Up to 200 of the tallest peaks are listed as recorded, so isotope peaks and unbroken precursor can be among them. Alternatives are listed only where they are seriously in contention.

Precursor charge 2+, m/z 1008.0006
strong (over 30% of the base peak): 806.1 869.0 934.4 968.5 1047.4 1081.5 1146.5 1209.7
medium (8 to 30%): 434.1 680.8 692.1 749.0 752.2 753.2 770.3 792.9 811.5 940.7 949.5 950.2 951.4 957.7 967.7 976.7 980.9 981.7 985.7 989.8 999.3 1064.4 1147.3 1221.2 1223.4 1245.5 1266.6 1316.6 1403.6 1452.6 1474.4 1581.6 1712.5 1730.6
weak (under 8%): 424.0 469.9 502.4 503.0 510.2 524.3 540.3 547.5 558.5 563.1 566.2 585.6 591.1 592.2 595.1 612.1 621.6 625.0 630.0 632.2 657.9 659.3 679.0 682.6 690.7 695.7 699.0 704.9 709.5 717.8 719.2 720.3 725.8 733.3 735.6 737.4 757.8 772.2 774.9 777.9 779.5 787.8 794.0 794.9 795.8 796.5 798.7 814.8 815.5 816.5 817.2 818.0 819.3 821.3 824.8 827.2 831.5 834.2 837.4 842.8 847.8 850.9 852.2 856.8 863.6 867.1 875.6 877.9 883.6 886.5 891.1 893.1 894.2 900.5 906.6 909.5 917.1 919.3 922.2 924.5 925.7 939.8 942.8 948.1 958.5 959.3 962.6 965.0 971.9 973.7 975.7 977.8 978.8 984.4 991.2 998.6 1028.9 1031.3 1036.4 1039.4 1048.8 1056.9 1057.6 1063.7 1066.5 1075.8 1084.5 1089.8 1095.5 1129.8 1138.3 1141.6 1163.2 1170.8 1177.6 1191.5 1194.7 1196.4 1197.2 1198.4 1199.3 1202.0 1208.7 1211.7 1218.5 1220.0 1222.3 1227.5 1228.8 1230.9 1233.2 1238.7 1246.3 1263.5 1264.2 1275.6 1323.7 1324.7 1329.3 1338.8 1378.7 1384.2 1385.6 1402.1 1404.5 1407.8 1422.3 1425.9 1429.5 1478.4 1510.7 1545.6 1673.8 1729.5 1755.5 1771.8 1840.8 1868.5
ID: NGAVQAASAVVLQGGEEMQR
Estimated confidence: 0.99
Could also be: none in contention
Modified residues: none
Formula: C82H139N27O30S
Intensity explained: 37%
Bond coverage: 13 of 19
Source protein: Xaa-Pro dipeptidase (Pepd, Q11136)
Residues: 37-56
Organism: Mus musculus
Neutral mass: 2013.987 Da
Ions assigned:
434.1	y3
692.1	y5
806.1	y7
934.4	y8
1047.4	y9
1146.5	y10
1245.5	y11
1316.6	y12
1403.6	y13
1673.8	y16
770.3	b9
968.5	b11
1081.5	b12
1209.7	b13
1266.6	b14
1452.6	b16
1581.6	b17
1840.8	b19
1385.6	y13-18
595.1	b7-17
752.2	b9-18
999.3	precursor-18^2+
1404.5	y13 13C

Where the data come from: Digestion enzyme: trypsin. Fragmentation by CID; spectra measured on Orbitrap Fusion Lumos. Fragments were measured at unit resolution, so match them within 0.5 m/z.